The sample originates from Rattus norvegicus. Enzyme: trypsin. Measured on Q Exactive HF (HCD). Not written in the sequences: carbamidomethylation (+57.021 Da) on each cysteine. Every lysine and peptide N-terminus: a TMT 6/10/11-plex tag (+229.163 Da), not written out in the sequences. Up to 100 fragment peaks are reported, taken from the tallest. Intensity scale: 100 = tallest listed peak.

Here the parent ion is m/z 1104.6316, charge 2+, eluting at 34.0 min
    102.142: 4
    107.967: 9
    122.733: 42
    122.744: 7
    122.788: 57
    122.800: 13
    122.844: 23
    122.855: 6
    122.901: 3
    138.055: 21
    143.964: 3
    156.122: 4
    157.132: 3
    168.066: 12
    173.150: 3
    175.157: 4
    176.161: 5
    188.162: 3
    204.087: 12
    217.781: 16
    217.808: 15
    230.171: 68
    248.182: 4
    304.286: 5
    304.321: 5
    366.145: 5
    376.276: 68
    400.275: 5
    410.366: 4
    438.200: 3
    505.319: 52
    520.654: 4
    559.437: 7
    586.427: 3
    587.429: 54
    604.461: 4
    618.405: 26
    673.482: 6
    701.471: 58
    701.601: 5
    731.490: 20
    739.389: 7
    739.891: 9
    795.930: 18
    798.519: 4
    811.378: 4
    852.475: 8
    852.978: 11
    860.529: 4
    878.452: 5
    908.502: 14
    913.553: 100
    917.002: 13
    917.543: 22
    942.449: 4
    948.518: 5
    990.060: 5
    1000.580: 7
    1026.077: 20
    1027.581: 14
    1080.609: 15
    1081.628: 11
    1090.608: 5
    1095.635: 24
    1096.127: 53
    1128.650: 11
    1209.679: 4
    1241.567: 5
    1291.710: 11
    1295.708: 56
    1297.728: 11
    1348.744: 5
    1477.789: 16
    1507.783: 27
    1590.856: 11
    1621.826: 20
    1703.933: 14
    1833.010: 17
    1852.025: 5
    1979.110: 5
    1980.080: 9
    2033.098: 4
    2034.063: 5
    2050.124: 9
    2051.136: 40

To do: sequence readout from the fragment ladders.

Precursor: m/z 1104.6316; charge: 2+; neutral mass: 2207.249 Da.

From a start of water plus a proton (19.018), the y ions read from the C-terminal end:
y1 376.276: +357.258 = K(+229.16)
y2 505.319: +129.043 = E
y3 618.405: +113.086 = L/I
y4 731.490: +113.085 = L/I
y5 860.529: +129.039 = E
y6 917.543: +57.014 = G
y7 1080.609: +163.066 = Y
y9 1295.708: +215.099 = a gap consistent with N + T, or Q + S
y11 1507.783: +212.075 = a gap consistent with D + P
y12 1621.826: +114.043 = N
Beyond the last y ion, up to the whole peptide (MH+): 586.43 = K(+229.16) with the terminal +229.16

b ladder, starting at 1.007 for a proton, read from the N-terminus:
b1 587.429: +586.422 = K(+229.16) with the terminal +229.16
b2 701.471: +114.042 = N
b3 798.519: +97.048 = P
b4 913.553: +115.034 = D
b5 1000.580: +87.027 = S
b6 1128.650: +128.070 = Q
b7 1291.710: +163.060 = Y
b8 1348.744: +57.034 = G
b9 1477.789: +129.045 = E
b10 1590.856: +113.067 = L/I
b11 1703.933: +113.077 = L/I
MH+ - H2O - last b ion: 486.31 = a gap consistent with E + K(+229.16)

The match is the peptide KNPDSQYGELIEK. Its calculated mass is 2207.241 Da. These steps cannot tell L from I.

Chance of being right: 0.99
Identified fragments:
376.28,y(1) +K
505.32,y(2) +E
618.41,y(3) +I
731.49,y(4) +L
860.53,y(5) +E
917.54,y(6) +G
1080.61,y(7) +Y
1295.71,y(9) +SQ
1507.78,y(11) +PD
1621.83,y(12) +N
587.43,b(1) +K
701.47,b(2) +N
798.52,b(3) +P
913.55,b(4) +D
1000.58,b(5) +S
1128.65,b(6) +Q
1291.71,b(7) +Y
1348.74,b(8) +G
1477.79,b(9) +E
739.39,b(9)^2
1590.86,b(10) +L
795.93,b(10)^2
1703.93,b(11) +I
852.48,b(11)^2
1833.01,b(12) +E
917.00,b(12)^2
559.44,a(1)
673.48,a(2)
1095.64,prec-18^2
1096.13,prec-17^2
230.17,tag ion
739.89,b(9)^2 iso1
852.98,b(11)^2 iso1